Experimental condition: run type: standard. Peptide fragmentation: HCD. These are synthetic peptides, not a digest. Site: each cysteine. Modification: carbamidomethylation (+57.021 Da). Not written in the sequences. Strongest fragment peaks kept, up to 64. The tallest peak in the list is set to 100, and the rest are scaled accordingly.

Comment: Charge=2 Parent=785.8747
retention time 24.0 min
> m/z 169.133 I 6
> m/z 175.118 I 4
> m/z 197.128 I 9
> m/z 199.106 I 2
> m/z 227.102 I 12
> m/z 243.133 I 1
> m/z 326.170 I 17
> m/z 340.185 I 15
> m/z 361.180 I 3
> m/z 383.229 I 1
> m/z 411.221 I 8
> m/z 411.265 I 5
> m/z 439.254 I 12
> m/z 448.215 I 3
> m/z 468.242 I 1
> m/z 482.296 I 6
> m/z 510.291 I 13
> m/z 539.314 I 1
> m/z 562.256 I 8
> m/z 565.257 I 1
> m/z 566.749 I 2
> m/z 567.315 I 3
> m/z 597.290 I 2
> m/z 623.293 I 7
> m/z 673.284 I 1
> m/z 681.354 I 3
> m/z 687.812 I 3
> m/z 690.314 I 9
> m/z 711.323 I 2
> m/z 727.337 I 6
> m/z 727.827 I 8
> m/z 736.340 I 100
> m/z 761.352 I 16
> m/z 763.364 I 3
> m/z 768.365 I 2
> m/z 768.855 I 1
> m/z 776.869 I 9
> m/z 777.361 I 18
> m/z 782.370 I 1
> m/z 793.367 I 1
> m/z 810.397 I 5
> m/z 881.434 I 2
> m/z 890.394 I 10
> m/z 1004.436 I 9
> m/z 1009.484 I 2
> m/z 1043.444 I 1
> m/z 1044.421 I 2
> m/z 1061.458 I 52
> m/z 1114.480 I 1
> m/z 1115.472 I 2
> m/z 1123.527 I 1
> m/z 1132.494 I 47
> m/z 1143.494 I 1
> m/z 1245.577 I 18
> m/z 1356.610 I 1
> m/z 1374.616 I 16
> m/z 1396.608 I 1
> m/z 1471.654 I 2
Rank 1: VPELAGNEAQNSGER (confidence 99%)
Explained intensity: 95%
Order not fixed by the main ion series: G13-E14
Marked peaks:
  175.118 y1
  361.180 y3
  448.215 y4
  562.256 y5
  690.314 y6
  761.352 y7
  890.394 y8
  1004.436 y9
  1061.458 y10
  1132.494 y11
  566.749 y11++
  1245.577 y12
  623.293 y12++
  1374.616 y13
  687.812 y13++
  736.340 y14++
  197.128 b2
  326.170 b3
  439.254 b4
  510.291 b5
  567.315 b6
  681.354 b7
  810.397 b8
  881.434 b9
  1009.484 b10
  1123.527 b11
  673.284 y6-NH3
  1043.444 y10-H2O
  1114.480 y11-H2O
  1115.472 y11-NH3
  1356.610 y13-H2O
  727.337 y14-H2O++
  727.827 y14-NH3++
  793.367 b8-NH3
  169.133 a2
  482.296 a5
  539.314 a6
  776.869 p-H2O++
  777.361 p-NH3++
  199.106 internal-PE-CO
  227.102 internal-PE
  243.133 internal-EL
  340.185 internal-PEL
  411.221 internal-PELA
  468.242 internal-PELAG